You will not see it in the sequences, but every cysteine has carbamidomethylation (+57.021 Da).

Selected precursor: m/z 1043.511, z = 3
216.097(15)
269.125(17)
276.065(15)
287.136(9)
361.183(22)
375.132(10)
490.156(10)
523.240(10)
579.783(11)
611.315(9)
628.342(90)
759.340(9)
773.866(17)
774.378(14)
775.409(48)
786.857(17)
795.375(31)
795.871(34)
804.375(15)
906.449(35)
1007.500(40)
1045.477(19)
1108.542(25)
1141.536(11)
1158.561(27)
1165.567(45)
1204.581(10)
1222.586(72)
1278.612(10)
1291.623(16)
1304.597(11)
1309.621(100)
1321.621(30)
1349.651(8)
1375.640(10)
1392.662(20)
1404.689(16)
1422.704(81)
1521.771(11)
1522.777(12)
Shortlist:
1) CDVDIRK(carb)DLYANTVLSGGTTMFPGIADR (confidence 0.90)
Molecular formula: C133H214N38O45S2
Calculated monoisotopic mass: 3127.5067 Da
Share of listed intensity explained: 90%
Cleavages seen: 19 of 27
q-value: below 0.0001
Observed mass: 3127.511 Da
Residues the ladder does not order: C1-D2, I5-R6, K7-D8, N12-T13, P23-I25, A26-R28
What each peak is: 1309.621 is y13, 628.342 is y6, 1422.704 is y14, 1222.586 is y12, 775.409 is y7, 1165.567 is y11, 1007.500 is y9, 906.449 is y8, 795.871 is b13-17(2+), 795.375 is b13-18(2+), 1321.621 is b10, 1158.561 is b9, 1108.542 is y10, 361.183 is y3, 1392.662 is b11, 1045.477 is b8, 1404.689 is y14-18, 276.065 is b2, 804.375 is b13(2+), 216.097 is int NT, 1522.777 is y15 isotope, 1304.597 is b10-17, 1141.536 is b9-17, 1521.771 is y15, 579.783 is b9(2+), 523.240 is b8(2+), 375.132 is b3, 1204.581 is y12-18, 1375.640 is b11-17, 490.156 is b4, 611.315 is y6-17, 287.136 is int K(carb)D, 759.340 is b6

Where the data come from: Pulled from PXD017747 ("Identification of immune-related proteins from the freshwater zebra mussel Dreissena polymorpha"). Sample from Dreissena polymorpha. The study looks for immune proteins of the zebra mussel Dreissena polymorpha by exposing pooled hemolymph ex vivo for 4 h to the protozoan Cryptosporidium parvum or to RNA poly I:C (a virus mimic), against unexposed controls. Hemocytes and plasma were analysed separately by label-free shotgun proteomics, with five replicates per condition and compartment. The sample was digested using trypsin. The measurements were made on Q Exactive HF.